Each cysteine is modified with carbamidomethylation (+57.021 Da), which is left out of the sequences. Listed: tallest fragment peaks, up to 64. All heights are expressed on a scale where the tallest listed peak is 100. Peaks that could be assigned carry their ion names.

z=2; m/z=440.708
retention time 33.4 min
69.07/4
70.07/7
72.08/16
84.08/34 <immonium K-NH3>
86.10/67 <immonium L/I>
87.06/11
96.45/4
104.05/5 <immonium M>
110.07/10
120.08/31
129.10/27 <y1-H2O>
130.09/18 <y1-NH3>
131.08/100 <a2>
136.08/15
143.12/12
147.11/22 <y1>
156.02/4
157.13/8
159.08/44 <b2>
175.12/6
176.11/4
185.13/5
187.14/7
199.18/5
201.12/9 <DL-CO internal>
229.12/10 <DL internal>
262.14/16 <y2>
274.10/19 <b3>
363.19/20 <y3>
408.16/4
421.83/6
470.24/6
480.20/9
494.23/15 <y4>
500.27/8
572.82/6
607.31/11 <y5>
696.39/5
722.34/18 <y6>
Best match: SADLMTDK
Match probability: 0.99
Mods: none; Theoretical neutral mass: 879.4008 Da; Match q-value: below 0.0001; Protein match: Large ribosomal subunit protein uL23 (rplW, A0ABM5M3R8); Position in protein: 17-24; Observed mass: 879.401 Da; Residues whose order the peaks leave open: S1-A2

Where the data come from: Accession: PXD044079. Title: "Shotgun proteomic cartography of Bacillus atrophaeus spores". Taxonomy: Bacillus atrophaeus ATCC 9372. Conditions of this sample: strain: ATCC 9372; material: spores; extract: SDS-PAGE single band, trypsin digest. enzyme=trypsin. For these measurements the instrument was Q Exactive HF.